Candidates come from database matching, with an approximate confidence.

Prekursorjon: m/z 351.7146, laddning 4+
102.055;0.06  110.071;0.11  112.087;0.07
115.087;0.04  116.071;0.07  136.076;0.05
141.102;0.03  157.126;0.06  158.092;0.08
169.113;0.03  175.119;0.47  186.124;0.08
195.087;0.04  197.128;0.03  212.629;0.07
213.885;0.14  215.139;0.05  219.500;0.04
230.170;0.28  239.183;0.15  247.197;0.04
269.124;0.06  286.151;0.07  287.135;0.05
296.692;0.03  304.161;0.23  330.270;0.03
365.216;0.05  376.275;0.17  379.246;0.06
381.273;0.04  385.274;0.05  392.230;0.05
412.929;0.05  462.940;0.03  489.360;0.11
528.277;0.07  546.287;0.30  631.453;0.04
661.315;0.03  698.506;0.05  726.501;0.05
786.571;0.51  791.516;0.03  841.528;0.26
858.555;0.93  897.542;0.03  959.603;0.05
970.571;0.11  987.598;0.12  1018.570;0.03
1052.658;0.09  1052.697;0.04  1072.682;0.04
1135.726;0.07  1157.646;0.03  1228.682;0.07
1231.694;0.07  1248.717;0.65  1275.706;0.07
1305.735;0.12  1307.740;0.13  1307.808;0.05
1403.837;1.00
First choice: (tmt)-RK(tmt)DEIER, probability 0.99
Elemental formula: C54[13C]8H108N16[15N]2O18 | Calculated mass: 1402.8298 Da | Error: -0.4 ppm | Matched intensity: 53% | Cleavages seen: 6 of 6 | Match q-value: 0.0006
Interpreted peaks:
ion	m/z
y1	175.119
y2	304.161
y4	546.287
y5	661.315
y6	1018.570
b3	858.555
b4	987.598
y1-NH3	158.092
y2-H2O	286.151
y2-NH3	287.135
y4-H2O	528.277
b2-NH3	726.501
b3-NH3	841.528
b4-NH3	970.571
a4	959.603
prec	1403.837
imm. E	102.055
imm. R-NH3	112.087
tag ion	230.170

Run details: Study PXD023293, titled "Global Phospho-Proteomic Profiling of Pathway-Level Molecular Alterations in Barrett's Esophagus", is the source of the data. Material from Homo sapiens was analysed. Sample conditions: material: esophageal biopsy; multiplexed: Barrett's esophagus, paired adjacent normal and non-Barrett's control biopsies. Enzyme used for proteolysis: trypsin. For these measurements the instrument was Q Exactive HF-X. The software merged each recognised isotope cluster into one peak at charge 1.